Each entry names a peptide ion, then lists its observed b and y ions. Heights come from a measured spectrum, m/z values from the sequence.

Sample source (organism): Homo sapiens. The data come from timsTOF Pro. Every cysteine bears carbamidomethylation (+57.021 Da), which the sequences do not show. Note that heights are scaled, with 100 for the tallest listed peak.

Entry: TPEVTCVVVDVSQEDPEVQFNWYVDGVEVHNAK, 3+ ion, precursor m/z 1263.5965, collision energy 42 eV
328.150 | 37 (b3)
697.363 | 59 (y6)
853.453 | 100 (y8)
968.480 | 36 (y9)
985.502 | 61 (b9)
1066.016 | 87 (y18^2+)
1067.548 | 64 (y10)
1230.611 | 82 (y11)
1286.630 | 68 (b12)
1345.130 | 44 (y23^2+)

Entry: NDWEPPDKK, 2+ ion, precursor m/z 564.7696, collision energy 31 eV
390.235 | 100 (y3)
416.156 | 69 (b3)
487.287 | 37 (y4)
545.199 | 50 (b4)
584.340 | 79 (y5)
713.383 | 88 (y6)
899.462 | 60 (y7)
1014.489 | 49 (y8)

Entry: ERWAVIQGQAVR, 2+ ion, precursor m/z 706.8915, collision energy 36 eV
345.224 | 13 (y3)
472.230 | 33 (b3)
530.305 | 100 (y5)
642.336 | 55 (b5)
658.363 | 73 (y6)
755.420 | 27 (b6)
771.447 | 56 (y7)
870.516 | 56 (y8)
883.478 | 58 (b7)
941.553 | 19 (y9)
1127.632 | 23 (y10)
1139.596 | 82 (b10)

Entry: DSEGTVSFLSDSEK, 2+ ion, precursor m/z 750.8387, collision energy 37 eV
276.155 | 63 (y2)
363.187 | 89 (y3)
389.130 | 73 (b4)
490.178 | 72 (b5)
565.246 | 100 (y5)
589.246 | 38 (b6)
678.330 | 56 (y6)
825.399 | 48 (y7)
912.431 | 87 (y8)
1011.499 | 62 (y9)
1112.547 | 14 (y10)
1169.568 | 41 (y11)
1298.611 | 39 (y12)

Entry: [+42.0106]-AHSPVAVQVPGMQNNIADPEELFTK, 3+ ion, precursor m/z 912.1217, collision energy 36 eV
508.313 | 82 (y4)
605.304 | 96 (b6)
704.373 | 42 (b7)
786.883 | 82 (b15^2+)
832.431 | 59 (b8)
843.425 | 67 (b16^2+)
863.451 | 45 (y7)
931.500 | 71 (b9)
978.478 | 40 (y8)
1049.505 | 68 (b20^2+)
1049.515 | 75 (y9)
1085.574 | 68 (b11)
1101.049 | 100 (y20^2+)

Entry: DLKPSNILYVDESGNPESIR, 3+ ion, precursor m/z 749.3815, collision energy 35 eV
441.258 | 86 (b8^2+)
504.278 | 61 (y4)
522.790 | 48 (b9^2+)
541.298 | 41 (b5)
601.330 | 100 (y5)
629.838 | 59 (b11^2+)
655.341 | 47 (b6)
694.359 | 49 (b12^2+)
715.373 | 23 (y6)
768.425 | 9 (b7)
772.395 | 17 (y7)
859.427 | 38 (y8)
881.509 | 40 (b8)
988.469 | 37 (y9)
1044.572 | 38 (b9)
1103.496 | 27 (y10)
1143.641 | 11 (b10)
1202.565 | 49 (y11)
1365.628 | 23 (y12)
1478.712 | 36 (y13)

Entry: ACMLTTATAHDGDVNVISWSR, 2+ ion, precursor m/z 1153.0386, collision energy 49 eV
363.116 | 86 (b3)
476.200 | 57 (b4)
535.262 | 67 (y4)
577.247 | 45 (b5)
648.346 | 70 (y5)
749.332 | 87 (b7)
960.526 | 21 (y8)
1058.476 | 58 (b10)
1132.575 | 100 (y10)
1247.601 | 69 (y11)
1345.551 | 63 (b13)
1556.745 | 75 (y14)

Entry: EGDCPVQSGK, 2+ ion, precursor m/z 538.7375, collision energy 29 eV
291.166 | 59 (y3)
419.225 | 83 (y4)
615.346 | 74 (y6)
775.377 | 100 (y7)
947.425 | 54 (y9)

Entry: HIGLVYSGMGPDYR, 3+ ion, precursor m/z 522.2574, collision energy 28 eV
251.150 | 73 (b2)
275.635 | 71 (y4^2+)
308.172 | 81 (b3)
338.182 | 60 (y2)
421.256 | 43 (b4)
453.209 | 33 (y3)
520.324 | 98 (b5)
550.262 | 100 (y4)
607.283 | 77 (y5)
683.388 | 89 (b6)
738.324 | 67 (y6)
770.420 | 17 (b7)
795.345 | 90 (y7)
827.441 | 35 (b8)
882.377 | 74 (y8)
1015.503 | 29 (b10)
1045.441 | 85 (y9)

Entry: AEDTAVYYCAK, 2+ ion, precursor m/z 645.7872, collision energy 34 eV
201.087 | 11 (b2)
218.150 | 7 (y2)
316.114 | 7 (b3)
378.181 | 33 (y3)
417.162 | 19 (b4)
488.199 | 34 (b5)
541.244 | 42 (y4)
587.267 | 17 (b6)
704.307 | 100 (y5)
750.330 | 5 (b7)
803.376 | 89 (y6)
874.413 | 51 (y7)
913.394 | 6 (b8)
975.460 | 29 (y8)
1090.487 | 33 (y9)
1219.530 | 10 (y10)

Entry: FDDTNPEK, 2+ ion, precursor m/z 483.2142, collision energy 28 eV
373.208 | 100 (y3)
487.251 | 57 (y4)
588.299 | 48 (y5)
703.326 | 39 (y6)
818.353 | 86 (y7)